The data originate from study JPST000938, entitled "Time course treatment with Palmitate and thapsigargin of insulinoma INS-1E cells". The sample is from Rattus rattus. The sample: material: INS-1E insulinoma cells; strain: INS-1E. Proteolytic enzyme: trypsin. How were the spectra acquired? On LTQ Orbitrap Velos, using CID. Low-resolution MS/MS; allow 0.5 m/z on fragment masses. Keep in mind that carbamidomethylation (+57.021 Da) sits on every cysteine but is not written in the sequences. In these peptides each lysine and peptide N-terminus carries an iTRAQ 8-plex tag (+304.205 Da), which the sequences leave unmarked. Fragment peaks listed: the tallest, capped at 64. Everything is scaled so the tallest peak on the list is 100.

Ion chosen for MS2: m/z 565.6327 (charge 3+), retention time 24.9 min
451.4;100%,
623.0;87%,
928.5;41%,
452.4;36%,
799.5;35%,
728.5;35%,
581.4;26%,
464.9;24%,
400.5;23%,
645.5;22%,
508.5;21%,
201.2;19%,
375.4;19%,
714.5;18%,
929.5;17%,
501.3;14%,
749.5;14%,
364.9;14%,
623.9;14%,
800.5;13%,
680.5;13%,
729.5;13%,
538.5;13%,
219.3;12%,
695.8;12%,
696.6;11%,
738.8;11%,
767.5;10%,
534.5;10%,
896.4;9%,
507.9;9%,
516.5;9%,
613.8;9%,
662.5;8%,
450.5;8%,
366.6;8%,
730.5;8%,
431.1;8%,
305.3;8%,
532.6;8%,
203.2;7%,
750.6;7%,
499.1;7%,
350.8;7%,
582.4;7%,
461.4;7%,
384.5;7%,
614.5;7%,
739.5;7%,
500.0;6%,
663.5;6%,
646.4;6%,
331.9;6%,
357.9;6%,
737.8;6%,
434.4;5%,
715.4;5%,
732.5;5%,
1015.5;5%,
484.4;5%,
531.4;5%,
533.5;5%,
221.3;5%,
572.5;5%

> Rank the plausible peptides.
1) M(ox)EFAESQTK: 99%

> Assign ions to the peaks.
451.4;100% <y1>,
623.0;87% <b8++>,
928.5;41% <b5>,
452.4;36% <none>,
799.5;35% <b4>,
728.5;35% <b3>,
581.4;26% <b2>,
464.9;24% <b5++>,
400.5;23% <b4++>,
645.5;22% <none>,
508.5;21% <b6++>,
201.2;19% <none>,
375.4;19% <y4-H2O++>,
714.5;18% <none>,
929.5;17% <b5 isotope>,
501.3;14% <none>,
749.5;14% <y4-H2O>,
364.9;14% <b3++>,
623.9;14% <none>,
800.5;13% <b4 isotope>,
680.5;13% <y3>,
729.5;13% <b3 isotope>,
538.5;13% <none>,
219.3;12% <none>,
695.8;12% <none>,
696.6;11% <none>,
738.8;11% <none>,
767.5;10% <y4>,
534.5;10% <y2-H2O>,
896.4;9% <y5>,
507.9;9% <none>,
516.5;9% <none>,
613.8;9% <none>,
662.5;8% <y3-H2O>,
450.5;8% <none>,
366.6;8% <none>,
730.5;8% <none>,
431.1;8% <none>,
305.3;8% <none>,
532.6;8% <none>,
203.2;7% <none>,
750.6;7% <y4-H2O isotope>,
499.1;7% <none>,
350.8;7% <none>,
582.4;7% <b2 isotope>,
461.4;7% <none>,
384.5;7% <y4++>,
614.5;7% <none>,
739.5;7% <none>,
500.0;6% <none>,
663.5;6% <none>,
646.4;6% <none>,
331.9;6% <none>,
357.9;6% <none>,
737.8;6% <none>,
434.4;5% <y1-NH3>,
715.4;5% <none>,
732.5;5% <none>,
1015.5;5% <b6>,
484.4;5% <y6++>,
531.4;5% <none>,
533.5;5% <none>,
221.3;5% <none>,
572.5;5% <b7++>

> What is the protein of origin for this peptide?
Pre-mRNA-splicing factor CWC22 homolog (LOC134479416, A0ABK0LKE9, Rattus norvegicus), residues 482 to 490; the same sequence is also encoded elsewhere (other genes: 5).

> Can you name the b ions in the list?
b2, b3, b4, b5, b6, b7 and b8.